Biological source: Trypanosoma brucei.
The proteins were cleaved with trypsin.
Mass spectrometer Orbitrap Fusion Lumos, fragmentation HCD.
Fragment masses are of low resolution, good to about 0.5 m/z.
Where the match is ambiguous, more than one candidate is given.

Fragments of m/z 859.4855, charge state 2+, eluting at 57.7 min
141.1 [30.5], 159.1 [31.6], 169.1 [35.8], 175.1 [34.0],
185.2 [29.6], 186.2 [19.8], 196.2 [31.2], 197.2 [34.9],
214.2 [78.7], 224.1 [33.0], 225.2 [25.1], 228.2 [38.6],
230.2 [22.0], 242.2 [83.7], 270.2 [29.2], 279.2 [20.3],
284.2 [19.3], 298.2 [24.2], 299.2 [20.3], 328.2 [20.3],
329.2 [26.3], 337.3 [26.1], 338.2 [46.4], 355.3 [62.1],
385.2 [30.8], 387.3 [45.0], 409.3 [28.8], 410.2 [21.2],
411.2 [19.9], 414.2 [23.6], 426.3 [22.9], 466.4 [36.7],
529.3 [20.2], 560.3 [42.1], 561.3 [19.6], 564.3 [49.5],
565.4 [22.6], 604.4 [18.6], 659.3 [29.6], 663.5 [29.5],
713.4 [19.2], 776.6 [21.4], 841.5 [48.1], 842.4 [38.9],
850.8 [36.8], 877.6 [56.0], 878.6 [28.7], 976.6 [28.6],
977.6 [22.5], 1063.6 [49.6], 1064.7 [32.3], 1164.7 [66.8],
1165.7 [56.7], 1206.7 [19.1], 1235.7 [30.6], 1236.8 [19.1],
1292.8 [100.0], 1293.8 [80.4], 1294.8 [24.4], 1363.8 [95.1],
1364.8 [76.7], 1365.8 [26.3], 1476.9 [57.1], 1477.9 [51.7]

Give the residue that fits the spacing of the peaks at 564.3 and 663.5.
It works out to 99.2, which fits valine (V) (residue mass 99.1).

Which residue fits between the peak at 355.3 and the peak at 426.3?
They sit 71.0 apart, and that matches alanine (A) (residue mass 71.0).

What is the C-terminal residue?
It is arginine (R).

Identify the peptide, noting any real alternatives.
1. QLLAGATSVTLVGQGFR (very strong)

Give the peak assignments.
1292.8 [y13], 1363.8 [y14], 242.2 [b2], 1293.8 [y13 M+1], 214.2 [a2], 1364.8 [y14 M+1], 1164.7 [y11], 355.3 [b3], 1476.9 [y15], 1165.7 [y11 M+1], 877.6 [y8], 1477.9 [y15 M+1], 1063.6 [y10], 564.3 [y5], 841.5 [b9], 338.2 [b3-NH3], 850.8 [prec-H2O^2], 466.4 [b5-NH3], 175.1 [y1], 224.1 [b2-H2O], 1064.7 [y10 M+1], 1235.7 [y12], 663.5 [y6], 409.3 [b4-NH3], 878.6 [y8 M+1], 976.6 [y9], 337.3 [b3-H2O], 426.3 [b4], 565.4 [y5 M+1], 977.6 [y9 M+1], 776.6 [y7], 1236.8 [y12 M+1]

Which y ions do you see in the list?
y1, y5, y6, y7, y8, y9, y10, y11, y12, y13, y14 and y15.

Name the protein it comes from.
Uncharacterized protein (Tb08.26A17.330, Q57XE3), residues 69 to 85.

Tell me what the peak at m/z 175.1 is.
mz=175.1; ion=y1; description=the last residue (R), charge 1+

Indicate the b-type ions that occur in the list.
b2, b3, b4 and b9.